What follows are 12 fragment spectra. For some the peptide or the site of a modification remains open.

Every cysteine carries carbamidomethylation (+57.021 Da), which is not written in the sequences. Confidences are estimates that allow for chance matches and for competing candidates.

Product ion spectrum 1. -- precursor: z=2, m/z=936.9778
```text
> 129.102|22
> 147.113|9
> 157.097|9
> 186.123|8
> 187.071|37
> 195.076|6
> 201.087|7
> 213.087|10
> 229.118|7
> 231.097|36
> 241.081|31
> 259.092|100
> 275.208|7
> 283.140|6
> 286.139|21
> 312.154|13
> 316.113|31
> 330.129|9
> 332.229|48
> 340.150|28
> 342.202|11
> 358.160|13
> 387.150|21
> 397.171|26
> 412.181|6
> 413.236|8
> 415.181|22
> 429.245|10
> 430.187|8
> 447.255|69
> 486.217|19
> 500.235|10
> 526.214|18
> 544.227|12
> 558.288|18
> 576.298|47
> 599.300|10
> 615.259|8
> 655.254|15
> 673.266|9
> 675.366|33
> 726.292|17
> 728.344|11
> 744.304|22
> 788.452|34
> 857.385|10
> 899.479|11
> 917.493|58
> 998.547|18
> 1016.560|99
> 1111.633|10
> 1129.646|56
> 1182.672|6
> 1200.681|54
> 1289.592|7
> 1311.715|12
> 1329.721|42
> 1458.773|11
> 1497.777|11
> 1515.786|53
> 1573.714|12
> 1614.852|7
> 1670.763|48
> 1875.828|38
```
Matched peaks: b2 = 259.092 | y3 = 332.229 | a2 = 231.097 | internal GEE = 316.113 | b2-H2O = 241.081 | b3-H2O = 340.150 | b4-H2O = 397.171 | y1-H2O = 129.102 | b7 = 744.304 | b4 = 415.181 | internal GEEA = 387.150 | internal EVG = 286.139 | y9-NH3 = 998.547 | y5-NH3 = 558.288 | b5-H2O = 526.214 | b7-H2O = 726.292 | b6-H2O = 655.254 | b3 = 358.160 | y12-NH3 = 1311.715 | b5 = 544.227 | y14-NH3 = 1497.777 | internal IVE = 342.202 | y8-NH3 = 899.479 | y10-NH3 = 1111.633 | b8 = 857.385 | y4-NH3 = 429.245 | b6 = 673.266 | y1 = 147.113 | internal EEA = 330.129 | internal EAIV = 413.236 | y2 = 275.208 | y11-NH3 = 1182.672
Peptide call: EEVGEEAIVELVENGKK selected as M+1
Assignment confidence: high
Competing matches: none

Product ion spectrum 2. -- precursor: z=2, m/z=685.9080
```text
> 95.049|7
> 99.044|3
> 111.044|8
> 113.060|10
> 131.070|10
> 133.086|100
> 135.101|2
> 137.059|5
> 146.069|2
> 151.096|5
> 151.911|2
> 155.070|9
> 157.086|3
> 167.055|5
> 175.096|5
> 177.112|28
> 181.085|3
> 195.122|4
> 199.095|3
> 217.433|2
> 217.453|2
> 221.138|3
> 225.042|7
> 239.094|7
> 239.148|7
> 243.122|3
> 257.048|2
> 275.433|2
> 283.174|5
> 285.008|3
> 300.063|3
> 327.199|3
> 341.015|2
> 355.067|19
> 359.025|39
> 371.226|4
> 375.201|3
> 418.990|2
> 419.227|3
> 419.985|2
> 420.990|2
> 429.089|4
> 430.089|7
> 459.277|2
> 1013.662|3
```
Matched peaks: none
Peptide call: unknown

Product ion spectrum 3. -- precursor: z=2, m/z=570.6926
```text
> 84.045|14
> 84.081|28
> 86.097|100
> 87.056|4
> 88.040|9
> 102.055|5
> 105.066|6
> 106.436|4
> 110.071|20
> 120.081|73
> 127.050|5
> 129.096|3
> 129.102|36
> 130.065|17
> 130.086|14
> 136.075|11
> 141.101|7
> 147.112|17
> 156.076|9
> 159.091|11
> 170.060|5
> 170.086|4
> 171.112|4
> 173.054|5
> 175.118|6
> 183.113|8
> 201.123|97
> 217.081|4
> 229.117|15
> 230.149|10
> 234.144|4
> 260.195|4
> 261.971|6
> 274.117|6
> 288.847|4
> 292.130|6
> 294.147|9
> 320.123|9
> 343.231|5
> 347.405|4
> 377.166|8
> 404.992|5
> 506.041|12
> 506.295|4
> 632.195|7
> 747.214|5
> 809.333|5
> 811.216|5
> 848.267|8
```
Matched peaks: none
Peptide call: unknown

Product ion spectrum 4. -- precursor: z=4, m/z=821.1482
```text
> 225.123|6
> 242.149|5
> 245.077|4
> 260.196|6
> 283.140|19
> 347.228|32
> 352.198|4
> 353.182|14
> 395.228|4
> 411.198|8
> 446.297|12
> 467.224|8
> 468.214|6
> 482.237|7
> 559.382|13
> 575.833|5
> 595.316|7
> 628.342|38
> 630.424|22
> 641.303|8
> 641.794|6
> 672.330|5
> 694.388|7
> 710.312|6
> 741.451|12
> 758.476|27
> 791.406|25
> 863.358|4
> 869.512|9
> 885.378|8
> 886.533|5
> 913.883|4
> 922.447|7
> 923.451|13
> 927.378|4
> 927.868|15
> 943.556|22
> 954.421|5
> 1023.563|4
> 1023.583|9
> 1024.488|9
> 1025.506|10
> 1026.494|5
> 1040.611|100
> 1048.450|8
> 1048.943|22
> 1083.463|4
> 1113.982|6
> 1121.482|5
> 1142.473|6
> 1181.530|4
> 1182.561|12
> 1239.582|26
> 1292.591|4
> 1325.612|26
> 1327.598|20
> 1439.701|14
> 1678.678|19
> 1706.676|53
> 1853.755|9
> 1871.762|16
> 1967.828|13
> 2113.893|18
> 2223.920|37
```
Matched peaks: y10 = 1040.611 | b15-H2O = 1706.676 | y3 = 347.228 | y7 = 758.476 | b18-NH3++ = 1048.943 | y6 = 630.424 | y9 = 943.556 | internal QPG = 283.140 | b18 = 2113.893 | b16 = 1871.762 | b16-NH3++ = 927.868 | b3-NH3 = 353.182 | b17-NH3 = 1967.828 | y5 = 559.382 | y7-NH3 = 741.451 | y4 = 446.297 | b16-H2O = 1853.755 | y8-NH3 = 869.512 | y10-NH3 = 1023.583 | b4-H2O = 467.224 | internal QPGQ = 411.198 | b18-H2O++ = 1048.450 | internal PGQQAL = 595.316 | internal PGQQA = 482.237 | y2 = 260.196 | b2-NH3 = 225.123 | b6-H2O = 710.312 | b19++ = 1121.482 | b2 = 242.149 | y8 = 886.533 | b8-NH3 = 954.421 | y11-H2O++ = 575.833 | b9-NH3 = 1083.463 | b16-H2O++ = 927.378 | b3-H2O = 352.198 | internal DE = 245.077
Peptide call: QLQDQDKDEEDEGGHFLEQPGQQALVSLK
Assignment confidence: high
Competing matches: none

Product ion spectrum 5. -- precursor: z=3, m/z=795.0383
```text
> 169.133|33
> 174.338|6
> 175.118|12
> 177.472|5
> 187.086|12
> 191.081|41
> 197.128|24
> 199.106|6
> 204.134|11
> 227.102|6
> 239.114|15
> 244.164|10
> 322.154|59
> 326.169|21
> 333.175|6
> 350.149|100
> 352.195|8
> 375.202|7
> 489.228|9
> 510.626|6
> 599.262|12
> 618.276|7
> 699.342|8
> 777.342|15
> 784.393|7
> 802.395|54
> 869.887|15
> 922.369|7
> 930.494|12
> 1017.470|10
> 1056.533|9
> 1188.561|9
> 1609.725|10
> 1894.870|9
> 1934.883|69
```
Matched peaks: b2 = 350.149 | y16 = 1934.883 | a2 = 322.154 | y7 = 802.395 | internal VP-CO = 169.133 | internal VP = 197.128 | internal PVE = 326.169 | y14++ = 869.887 | y8 = 930.494 | internal PEDKE = 599.262 | y2 = 204.134 | y17++ = 1017.470 | y13 = 1609.725 | y10 = 1188.561 | y7-H2O = 784.393 | internal PVEYE = 618.276 | y3 = 333.175 | internal PE-CO = 199.106 | internal PE = 227.102
Peptide call: YWVPVEYEEEEKPEDKEGK
Assignment confidence: very high
Competing matches: none

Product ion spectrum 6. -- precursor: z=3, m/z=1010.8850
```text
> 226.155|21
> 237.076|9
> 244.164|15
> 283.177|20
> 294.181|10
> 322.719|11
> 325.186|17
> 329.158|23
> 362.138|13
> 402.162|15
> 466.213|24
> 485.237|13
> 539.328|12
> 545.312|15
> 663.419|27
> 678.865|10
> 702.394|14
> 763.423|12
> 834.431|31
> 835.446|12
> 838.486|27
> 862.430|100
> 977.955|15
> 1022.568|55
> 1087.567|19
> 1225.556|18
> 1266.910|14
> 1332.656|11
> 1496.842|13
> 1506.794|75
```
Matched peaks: b7 = 862.430 | y15 = 1506.794 | y10 = 1022.568 | a7 = 834.431 | y8 = 838.486 | internal PKPVQI = 663.419 | b4 = 466.213 | b3 = 329.158 | y2-H2O = 226.155 | b9 = 1087.567 | internal PVQ = 325.186 | y2 = 244.164 | y5 = 545.312 | internal PATSQ = 485.237 | internal PPV = 294.181
Peptide call: RGDHPWIPKPVQIPATSQPSPPVLGMPK
Assignment confidence: high
Competing matches: none

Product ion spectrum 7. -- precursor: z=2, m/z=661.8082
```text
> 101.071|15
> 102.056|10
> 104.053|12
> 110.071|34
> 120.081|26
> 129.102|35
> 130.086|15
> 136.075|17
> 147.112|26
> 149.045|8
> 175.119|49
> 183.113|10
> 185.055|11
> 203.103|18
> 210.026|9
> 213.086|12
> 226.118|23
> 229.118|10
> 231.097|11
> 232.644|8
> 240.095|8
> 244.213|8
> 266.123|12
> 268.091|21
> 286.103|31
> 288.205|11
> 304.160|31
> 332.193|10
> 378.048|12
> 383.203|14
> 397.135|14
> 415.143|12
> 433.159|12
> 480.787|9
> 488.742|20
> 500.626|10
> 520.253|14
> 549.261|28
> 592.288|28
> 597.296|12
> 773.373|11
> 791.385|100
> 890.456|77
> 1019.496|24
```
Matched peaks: y7 = 791.385 | y8 = 890.456 | y1 = 175.119 | y2 = 304.160 | b3-H2O = 286.103 | y5 = 549.261 | y9 = 1019.496 | internal TE-CO = 203.103 | b4-H2O = 415.143 | b4 = 433.159 | internal TE-H2O = 213.086 | y7-H2O = 773.373 | internal TE = 231.097 | b2-H2O = 185.055 | immonium E = 102.056 | internal EV = 229.118
Peptide call: DSTEVEISTGER
Assignment confidence: high
Competing matches: none

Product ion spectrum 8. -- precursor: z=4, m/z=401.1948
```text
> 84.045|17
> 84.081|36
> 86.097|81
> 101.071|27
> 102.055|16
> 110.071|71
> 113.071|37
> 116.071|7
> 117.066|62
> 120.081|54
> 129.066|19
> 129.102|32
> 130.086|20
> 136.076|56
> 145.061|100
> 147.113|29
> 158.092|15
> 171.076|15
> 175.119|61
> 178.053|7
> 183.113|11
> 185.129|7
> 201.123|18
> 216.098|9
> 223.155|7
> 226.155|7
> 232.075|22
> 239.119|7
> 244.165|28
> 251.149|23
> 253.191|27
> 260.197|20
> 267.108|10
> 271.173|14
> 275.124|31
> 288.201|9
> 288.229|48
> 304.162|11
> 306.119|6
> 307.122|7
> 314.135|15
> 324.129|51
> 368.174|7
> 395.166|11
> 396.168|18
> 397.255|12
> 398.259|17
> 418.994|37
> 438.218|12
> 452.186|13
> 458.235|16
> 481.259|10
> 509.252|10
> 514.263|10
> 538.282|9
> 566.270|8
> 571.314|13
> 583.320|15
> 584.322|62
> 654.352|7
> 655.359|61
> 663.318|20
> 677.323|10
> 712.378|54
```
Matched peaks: immonium H = 110.071 | y1 = 175.119 | immonium F = 120.081 | immonium E-H2O = 84.045 | immonium E = 102.055 | y1-NH3 = 158.092 | y2 = 304.162 | y11++ = 677.323
Peptide call: TFSHPSSFRNHER
Assignment confidence: low
Competing matches: none

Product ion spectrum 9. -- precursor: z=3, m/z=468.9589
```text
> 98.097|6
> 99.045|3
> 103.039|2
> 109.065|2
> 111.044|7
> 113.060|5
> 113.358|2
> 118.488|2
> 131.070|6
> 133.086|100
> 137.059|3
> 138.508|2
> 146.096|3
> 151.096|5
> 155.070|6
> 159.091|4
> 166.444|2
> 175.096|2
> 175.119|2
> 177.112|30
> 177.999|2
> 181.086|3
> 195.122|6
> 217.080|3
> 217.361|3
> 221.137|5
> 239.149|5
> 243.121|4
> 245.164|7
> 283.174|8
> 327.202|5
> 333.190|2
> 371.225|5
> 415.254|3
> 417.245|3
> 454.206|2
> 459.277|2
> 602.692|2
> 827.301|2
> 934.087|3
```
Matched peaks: none
Peptide call: unknown

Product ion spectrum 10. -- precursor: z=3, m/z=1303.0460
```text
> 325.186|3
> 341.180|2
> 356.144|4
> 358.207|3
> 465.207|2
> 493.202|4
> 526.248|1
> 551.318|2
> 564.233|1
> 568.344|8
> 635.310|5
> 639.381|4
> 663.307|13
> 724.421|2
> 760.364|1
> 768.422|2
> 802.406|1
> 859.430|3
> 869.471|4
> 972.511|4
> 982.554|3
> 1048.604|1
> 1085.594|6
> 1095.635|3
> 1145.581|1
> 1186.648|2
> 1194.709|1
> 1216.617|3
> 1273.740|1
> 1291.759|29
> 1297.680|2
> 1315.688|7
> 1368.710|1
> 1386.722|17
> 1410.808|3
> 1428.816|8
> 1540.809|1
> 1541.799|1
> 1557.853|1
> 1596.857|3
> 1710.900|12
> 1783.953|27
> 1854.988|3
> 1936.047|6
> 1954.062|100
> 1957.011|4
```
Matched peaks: none
Peptide call: unknown

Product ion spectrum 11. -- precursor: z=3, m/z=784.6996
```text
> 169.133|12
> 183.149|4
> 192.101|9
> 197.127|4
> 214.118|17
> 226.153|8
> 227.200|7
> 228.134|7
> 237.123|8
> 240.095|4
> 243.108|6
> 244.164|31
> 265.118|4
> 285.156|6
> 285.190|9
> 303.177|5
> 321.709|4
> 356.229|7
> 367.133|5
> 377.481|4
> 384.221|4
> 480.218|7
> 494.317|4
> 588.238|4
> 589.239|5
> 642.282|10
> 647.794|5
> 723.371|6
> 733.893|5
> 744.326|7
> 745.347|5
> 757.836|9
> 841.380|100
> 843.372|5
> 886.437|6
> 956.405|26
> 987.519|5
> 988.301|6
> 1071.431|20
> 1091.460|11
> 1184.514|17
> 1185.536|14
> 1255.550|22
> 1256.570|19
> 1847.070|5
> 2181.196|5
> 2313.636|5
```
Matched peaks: none
Peptide call: unassigned

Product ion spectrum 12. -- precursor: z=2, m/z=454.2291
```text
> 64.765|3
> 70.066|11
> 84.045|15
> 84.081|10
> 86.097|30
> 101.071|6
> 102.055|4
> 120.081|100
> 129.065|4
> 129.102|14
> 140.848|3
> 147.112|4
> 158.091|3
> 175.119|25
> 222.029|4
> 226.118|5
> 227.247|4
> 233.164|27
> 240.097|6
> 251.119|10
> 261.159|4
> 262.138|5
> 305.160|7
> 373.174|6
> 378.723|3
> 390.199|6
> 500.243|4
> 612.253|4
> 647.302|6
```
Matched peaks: immonium F = 120.081 | immonium L/I = 86.097 | immonium E-H2O = 84.045 | y1-H2O = 129.102 | y4-H2O++ = 251.119 | immonium K-NH3 = 84.081 | y3 = 390.199 | b5 = 647.302 | a1 = 101.071 | y3-NH3 = 373.174 | y2 = 261.159 | immonium E = 102.055 | y1 = 147.112 | b4-H2O = 500.243
Peptide call: QIFEENK
Assignment confidence: low
Competing matches: none

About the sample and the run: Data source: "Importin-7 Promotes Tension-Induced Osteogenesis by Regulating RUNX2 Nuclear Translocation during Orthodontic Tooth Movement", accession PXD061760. The sample originates from Rattus norvegicus. Enzymatic digestion was performed using trypsin. Note that the instrument was Q Exactive. Multiply charged fragments may be listed at their singly charged m/z, since the data were charge-deconvoluted.